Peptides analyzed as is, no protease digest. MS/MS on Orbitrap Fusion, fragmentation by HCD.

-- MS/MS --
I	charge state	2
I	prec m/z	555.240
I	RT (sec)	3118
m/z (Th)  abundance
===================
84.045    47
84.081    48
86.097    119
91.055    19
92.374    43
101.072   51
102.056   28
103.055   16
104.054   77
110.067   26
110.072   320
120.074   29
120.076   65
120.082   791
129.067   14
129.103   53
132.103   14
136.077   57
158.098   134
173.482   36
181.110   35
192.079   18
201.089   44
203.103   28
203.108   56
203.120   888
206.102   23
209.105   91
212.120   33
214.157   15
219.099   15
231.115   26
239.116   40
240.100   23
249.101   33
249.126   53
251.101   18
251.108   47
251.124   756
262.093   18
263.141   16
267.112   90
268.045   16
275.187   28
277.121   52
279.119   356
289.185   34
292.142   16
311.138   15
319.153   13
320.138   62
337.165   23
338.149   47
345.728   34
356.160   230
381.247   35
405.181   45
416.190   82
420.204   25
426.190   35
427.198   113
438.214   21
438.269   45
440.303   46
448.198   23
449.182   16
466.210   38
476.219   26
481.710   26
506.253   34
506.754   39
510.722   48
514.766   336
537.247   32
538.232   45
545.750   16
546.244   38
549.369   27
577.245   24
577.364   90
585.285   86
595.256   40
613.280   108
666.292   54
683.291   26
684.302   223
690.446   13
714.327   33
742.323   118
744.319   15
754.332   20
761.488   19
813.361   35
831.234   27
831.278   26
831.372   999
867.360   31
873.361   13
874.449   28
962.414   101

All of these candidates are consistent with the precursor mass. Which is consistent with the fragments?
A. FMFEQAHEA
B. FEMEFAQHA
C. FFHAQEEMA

Result: A, FMFEQAHEA. For the b and y ions, the match counts are 13 for A, 4 for B and 3 for C.

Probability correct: 99%
Matched peaks: E-H2O immonium (84.045); Q immonium (101.072); E immonium (102.056); M immonium (104.054); H immonium (110.072); F immonium (120.082); int AH-CO (181.110); y2-H2O (201.089); int AH (209.105); y2 (219.099); int HE-CO (239.116); int HE-H2O (249.101); int FE-CO (249.126); a2 (251.124); int HE (267.112); int FE (277.121); b2 (279.119); int QAH (337.165); y3-H2O (338.149); y3 (356.160); int FEQ (405.181); y7 2+ (416.190); b3 (426.190); y4 (427.198); int EQAH (466.210); int FEQA (476.219); y8 2+ (481.710); b8 2+ (510.722); y5-H2O (537.247); y5-NH3 (538.232); precursor-H2O 2+ (546.244); y6-H2O (666.292); b5 (683.291); y6 (684.302); b6 (754.332); y7-H2O (813.361); y7 (831.372); y8 (962.414)